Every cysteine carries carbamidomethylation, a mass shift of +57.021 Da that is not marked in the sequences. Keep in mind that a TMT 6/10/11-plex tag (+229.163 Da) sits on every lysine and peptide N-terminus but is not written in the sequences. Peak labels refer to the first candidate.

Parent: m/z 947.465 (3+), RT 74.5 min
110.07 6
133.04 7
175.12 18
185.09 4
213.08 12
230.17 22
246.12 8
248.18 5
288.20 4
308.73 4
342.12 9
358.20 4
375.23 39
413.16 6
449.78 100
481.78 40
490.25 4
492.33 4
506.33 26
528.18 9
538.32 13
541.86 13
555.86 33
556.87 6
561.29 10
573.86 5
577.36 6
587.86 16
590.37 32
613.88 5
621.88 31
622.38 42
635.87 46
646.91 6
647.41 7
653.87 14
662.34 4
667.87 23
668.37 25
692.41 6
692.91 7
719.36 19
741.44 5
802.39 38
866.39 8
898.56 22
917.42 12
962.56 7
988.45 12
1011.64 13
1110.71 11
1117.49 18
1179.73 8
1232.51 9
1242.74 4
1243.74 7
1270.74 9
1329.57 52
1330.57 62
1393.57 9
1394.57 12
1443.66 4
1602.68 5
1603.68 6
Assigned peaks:
175.12,y1 +R
288.20,y2 +L
375.23,y3 +S
490.25,y4 +D
561.29,y5 +A
662.34,y6 +T
719.36,y7 +G
866.39,y8 +M(ox)
1393.57,y13
962.56,b4
481.78,b4²⁺
538.32,b5²⁺ +I
587.86,b6²⁺ +V
667.87,b7²⁺ +C
358.20,y3-NH3
802.39,y8-CH4SO
917.42,y9-CH4SO
988.45,y10-CH4SO
1117.49,y11-CH4SO
1232.51,y12-CH4SO
1329.57,y13-CH4SO
1602.68,y15-CH4SO
898.56,b4-CH4SO
1011.64,b5-CH4SO
1110.71,b6-CH4SO
1270.74,b7-CH4SO
342.12,PDE internal
413.16,PDEA internal
528.18,PDEAD internal
133.04,immonium C(cam)
230.17,tag ion
668.37,b7²⁺ isotope
1330.57,y13-CH4SO isotope
1394.57,y13 isotope
1603.68,y15-CH4SO isotope
Sequences that fit:
  M(ox)KLDIVCIPDEADM(ox)GTADSLR [99%]
Molecular formula: C113[13C]8H204N28[15N]2O41S3 | Matched intensity: 56% | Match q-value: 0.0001 | Source protein: Translation initiation factor eIF2B subunit gamma (Eif2b3, B1AUN2) | Taxon: Mus musculus | Measured neutral mass: 2839.373 Da | Residues whose order the peaks leave open: M1-D4, P9-D13

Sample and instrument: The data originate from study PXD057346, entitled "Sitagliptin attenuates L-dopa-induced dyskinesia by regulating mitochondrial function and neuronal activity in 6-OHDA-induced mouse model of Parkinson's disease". The biological source of the sample is Mus musculus. Sample details: run type: fraction series; material: striatum; mixed conditions: vehicle + L-dopa and sitagliptin + L-dopa; fraction: fraction 01. The digestion used trypsin. How were the spectra acquired? On Orbitrap Exploris 240, using HCD.